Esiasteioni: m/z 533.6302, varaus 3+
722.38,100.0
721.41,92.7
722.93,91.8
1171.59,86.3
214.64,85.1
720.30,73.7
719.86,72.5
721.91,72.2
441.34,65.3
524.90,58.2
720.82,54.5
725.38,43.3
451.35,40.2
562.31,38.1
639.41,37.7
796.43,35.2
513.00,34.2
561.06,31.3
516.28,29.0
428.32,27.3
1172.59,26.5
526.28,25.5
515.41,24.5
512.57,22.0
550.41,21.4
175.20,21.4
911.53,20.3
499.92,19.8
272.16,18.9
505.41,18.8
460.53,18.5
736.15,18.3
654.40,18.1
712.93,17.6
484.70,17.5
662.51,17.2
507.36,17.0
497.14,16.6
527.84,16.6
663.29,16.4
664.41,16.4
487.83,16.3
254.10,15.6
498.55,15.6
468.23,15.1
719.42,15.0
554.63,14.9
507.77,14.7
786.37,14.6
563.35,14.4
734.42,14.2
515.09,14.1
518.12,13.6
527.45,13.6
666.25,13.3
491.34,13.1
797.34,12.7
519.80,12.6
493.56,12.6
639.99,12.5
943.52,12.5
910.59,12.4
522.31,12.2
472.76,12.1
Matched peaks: 175.20 -> y1, 272.16 -> y2, 428.32 -> y3, 214.64 -> y3^2, 491.34 -> b1, 562.31 -> b2, 725.38 -> b3, 796.43 -> b4, 943.52 -> b5, 1171.59 -> b7, 664.41 -> b8^2, 712.93 -> b9^2, 254.10 -> y2-H2O, 526.28 -> y4-NH3, 786.37 -> y6-NH3, 527.84 -> precursor-H2O^3, 563.35 -> b2 isotope, 797.34 -> b4 isotope, 1172.59 -> b7 isotope
Peptide: [TMTpro]-WAYAFIDRPR (prob. 99%)
Formula: C70[13C]7H112N18[15N]2O17
Theoretical neutral mass: 1597.8690 Da
Error: -0.1 ppm
Matched intensity: 29%
Backbone bonds with an ion: 8 of 9
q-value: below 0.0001

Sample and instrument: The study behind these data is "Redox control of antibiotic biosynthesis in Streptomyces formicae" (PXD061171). The sample analysed here came from Streptomyces formicae. Experimental condition: material: whole-cell biomass; medium: SFM agar; time: 5 days growth. Digestion protease: trypsin. Instrument: Orbitrap Eclipse, CID. Fragment m/z values are accurate only to about 0.5.